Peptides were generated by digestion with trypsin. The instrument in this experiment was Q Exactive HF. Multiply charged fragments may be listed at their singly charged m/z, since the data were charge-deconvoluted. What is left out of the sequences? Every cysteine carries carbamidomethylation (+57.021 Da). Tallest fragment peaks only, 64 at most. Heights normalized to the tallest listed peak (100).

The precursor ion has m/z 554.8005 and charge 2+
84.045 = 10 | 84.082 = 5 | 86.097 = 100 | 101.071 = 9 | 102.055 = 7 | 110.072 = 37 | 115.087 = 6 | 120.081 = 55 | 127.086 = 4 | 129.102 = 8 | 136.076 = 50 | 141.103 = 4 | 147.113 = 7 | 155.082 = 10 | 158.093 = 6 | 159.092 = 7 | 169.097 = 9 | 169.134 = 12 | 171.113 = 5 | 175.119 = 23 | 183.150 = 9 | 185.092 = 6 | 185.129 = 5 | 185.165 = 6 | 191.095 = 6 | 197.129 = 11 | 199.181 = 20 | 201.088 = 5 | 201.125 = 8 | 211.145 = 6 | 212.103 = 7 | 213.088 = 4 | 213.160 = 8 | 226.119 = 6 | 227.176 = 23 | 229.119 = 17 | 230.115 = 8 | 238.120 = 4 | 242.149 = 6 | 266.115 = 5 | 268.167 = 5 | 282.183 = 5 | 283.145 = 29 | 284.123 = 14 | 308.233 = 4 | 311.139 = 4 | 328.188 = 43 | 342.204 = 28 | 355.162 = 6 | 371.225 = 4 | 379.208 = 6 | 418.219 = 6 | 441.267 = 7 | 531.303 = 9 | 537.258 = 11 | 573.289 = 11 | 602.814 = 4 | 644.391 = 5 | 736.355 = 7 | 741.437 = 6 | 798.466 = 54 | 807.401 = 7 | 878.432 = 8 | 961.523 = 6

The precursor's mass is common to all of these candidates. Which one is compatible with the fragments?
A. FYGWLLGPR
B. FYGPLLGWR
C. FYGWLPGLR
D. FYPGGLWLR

Answer: B

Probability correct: 99%
Matched peaks:
86.097,Imm-L/I
120.081,Imm-F
127.086,internal-GP-CO
136.076,Imm-Y
155.082,internal-GP
158.093,y1-NH3
159.092,Imm-W
171.113,internal-LG
175.119,y1
183.150,internal-PL-CO
199.181,internal-LL-CO
211.145,internal-PL
227.176,internal-LL
268.167,internal-GPL
283.145,a2
311.139,b2
371.225,y6++
418.219,y3
531.303,y4
644.391,y5
741.437,y6
798.466,y7
961.523,y8